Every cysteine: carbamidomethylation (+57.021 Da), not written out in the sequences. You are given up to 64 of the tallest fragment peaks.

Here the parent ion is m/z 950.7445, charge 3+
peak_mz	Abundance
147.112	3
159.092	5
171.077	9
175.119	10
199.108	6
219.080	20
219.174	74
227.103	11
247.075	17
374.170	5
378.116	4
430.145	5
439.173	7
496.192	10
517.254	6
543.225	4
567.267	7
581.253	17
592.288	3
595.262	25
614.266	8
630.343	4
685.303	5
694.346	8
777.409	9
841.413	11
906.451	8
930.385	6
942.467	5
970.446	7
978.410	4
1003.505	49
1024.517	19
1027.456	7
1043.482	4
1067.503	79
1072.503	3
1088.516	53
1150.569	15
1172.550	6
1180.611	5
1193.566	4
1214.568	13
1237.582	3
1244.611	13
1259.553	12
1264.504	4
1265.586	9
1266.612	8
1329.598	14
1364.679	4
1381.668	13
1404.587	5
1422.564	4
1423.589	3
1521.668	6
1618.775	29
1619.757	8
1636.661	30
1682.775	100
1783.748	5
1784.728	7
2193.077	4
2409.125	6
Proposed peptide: DMMSEIDRDGNGTVDFPEFLGM(ox)MAR
Confidence: 55%
Next best: DMMSEIDRDGNGTVDFPEFLGMM(ox)AR, 40%
Source protein: Calmodulin-like protein 3 (CALML3, P27482) | Protein's organism: Homo sapiens
Annotation for the leading candidate:
- y1, 175.119
- PE-CO internal, 199.108
- a2, 219.080
- PE internal, 227.103
- b2, 247.075
- FPE internal, 374.170
- b3, 378.116
- y5-CH4SO, 517.254
- y5, 581.253
- y6-CH4SO, 630.343
- y6, 694.346
- y7-CH4SO, 777.409
- y7, 841.413
- y8-CH4SO, 906.451
- y8, 970.446
- b8, 978.410
- y9-CH4SO, 1003.505
- y9, 1067.503
- y10-CH4SO, 1150.569
- y10, 1214.568
- b11, 1264.504
- y11, 1329.598
- b13, 1422.564
- b15, 1636.661
- y15-H2O, 1682.775
- b16, 1783.748
- y22-CH4SO, 2409.125

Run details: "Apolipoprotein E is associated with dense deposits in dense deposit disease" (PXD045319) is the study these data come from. Sample from Homo sapiens. Digestion of the proteins employed trypsin.